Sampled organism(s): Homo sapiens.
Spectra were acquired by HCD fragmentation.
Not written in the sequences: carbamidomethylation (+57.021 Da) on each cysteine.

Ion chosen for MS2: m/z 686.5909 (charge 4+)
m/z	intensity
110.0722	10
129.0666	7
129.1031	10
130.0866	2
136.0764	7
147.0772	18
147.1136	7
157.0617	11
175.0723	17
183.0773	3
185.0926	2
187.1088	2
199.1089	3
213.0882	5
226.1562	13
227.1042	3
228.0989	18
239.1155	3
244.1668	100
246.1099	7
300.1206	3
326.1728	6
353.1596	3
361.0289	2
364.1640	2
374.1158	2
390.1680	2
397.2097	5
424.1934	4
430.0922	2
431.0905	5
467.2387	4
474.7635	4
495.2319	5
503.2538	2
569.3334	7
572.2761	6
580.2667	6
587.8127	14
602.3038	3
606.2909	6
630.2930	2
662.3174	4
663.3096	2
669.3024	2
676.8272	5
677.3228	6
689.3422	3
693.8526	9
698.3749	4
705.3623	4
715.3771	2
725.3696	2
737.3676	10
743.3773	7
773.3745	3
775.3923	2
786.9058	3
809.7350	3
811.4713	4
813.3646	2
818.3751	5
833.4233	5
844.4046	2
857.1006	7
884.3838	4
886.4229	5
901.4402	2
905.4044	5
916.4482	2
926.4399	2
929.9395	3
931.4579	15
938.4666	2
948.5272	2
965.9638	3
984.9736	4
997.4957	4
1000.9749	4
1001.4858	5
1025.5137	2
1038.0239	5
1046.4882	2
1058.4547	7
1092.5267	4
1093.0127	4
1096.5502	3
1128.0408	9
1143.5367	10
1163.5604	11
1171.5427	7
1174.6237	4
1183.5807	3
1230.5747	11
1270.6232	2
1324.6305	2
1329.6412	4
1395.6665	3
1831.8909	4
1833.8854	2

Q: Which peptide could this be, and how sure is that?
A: SSAASQHPEYLVSPDPEHLEPIDPK (prob. 99%)

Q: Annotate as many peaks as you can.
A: {"110.0722": "imm. H", "129.1031": "y1-H2O", "130.0866": "y1-NH3", "136.0764": "imm. Y", "147.0772": "a2", "147.1136": "y1", "157.0617": "b2-H2O", "175.0723": "b2", "185.0926": "internal SP", "187.1088": "internal VS", "199.1089": "internal PE-CO", "213.0882": "internal PD", "226.1562": "y2-H2O", "227.1042": "internal PE", "228.0989": "b3-H2O", "244.1668": "y2", "246.1099": "b3", "300.1206": "internal SPD", "326.1728": "internal PID", "353.1596": "internal SQH", "364.1640": "internal HPE", "390.1680": "internal PEY", "424.1934": "internal ASQH", "474.7635": "y8 2+", "503.2538": "internal PEYL", "569.3334": "y5", "587.8127": "y10 2+", "606.2909": "internal PEHLE", "669.3024": "b7", "693.8526": "y12 2+", "698.3749": "y6", "737.3676": "y13 2+", "786.9058": "y14 2+", "809.7350": "y21 3+", "811.4713": "y7", "833.4233": "y22 3+", "857.1006": "y23 3+", "948.5272": "y8", "1038.0239": "y18 2+", "1058.4547": "b10", "1171.5427": "b11", "1174.6237": "y10", "1270.6232": "b12"}